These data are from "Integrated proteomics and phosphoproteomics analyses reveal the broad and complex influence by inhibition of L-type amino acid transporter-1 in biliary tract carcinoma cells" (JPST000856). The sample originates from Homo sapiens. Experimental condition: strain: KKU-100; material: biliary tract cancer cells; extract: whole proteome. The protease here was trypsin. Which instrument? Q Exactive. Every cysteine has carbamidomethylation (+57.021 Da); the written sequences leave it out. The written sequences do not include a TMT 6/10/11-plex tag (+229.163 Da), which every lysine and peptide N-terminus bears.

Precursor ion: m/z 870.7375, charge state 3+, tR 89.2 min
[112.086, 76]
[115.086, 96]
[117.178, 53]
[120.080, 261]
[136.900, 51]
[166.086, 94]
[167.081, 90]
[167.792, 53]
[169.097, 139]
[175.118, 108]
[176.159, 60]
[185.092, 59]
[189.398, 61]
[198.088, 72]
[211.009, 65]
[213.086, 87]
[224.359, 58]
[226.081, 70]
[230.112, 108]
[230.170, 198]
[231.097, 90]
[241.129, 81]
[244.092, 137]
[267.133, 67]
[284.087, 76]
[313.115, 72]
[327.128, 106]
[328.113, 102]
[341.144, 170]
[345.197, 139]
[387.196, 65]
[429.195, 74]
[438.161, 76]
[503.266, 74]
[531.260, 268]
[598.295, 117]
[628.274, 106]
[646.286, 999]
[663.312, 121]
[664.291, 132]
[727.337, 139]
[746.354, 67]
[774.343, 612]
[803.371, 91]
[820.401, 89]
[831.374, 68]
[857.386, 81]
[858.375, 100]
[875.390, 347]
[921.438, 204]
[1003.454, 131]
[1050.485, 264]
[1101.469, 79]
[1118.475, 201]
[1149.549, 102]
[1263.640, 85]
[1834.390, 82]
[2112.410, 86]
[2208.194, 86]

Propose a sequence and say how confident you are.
{"DGEDQTQDTELVETRPAGDGTF": "99%"}

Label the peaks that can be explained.
Imm-R-NH3 at 112.09, Imm-F at 120.08, y1 at 166.09, int(PA) at 169.10, int(TE-H2O) at 213.09, int(QT) at 230.11, tag ion at 230.17, int(TE) at 231.10, int(DQ) at 244.09, y2 at 267.13, int(PAGD) at 341.14, b1 at 345.20, int(ETR) at 387.20, a3 at 503.27, b3 at 531.26, b4-H2O at 628.27, b4 at 646.29, y7 at 664.29, a5 at 746.35, b5 at 774.34, y8-NH3 at 803.37, b6-H2O at 857.39, b6 at 875.39, y9 at 921.44, b7 at 1003.45, y10 at 1050.49, b8 at 1118.48, y11 at 1149.55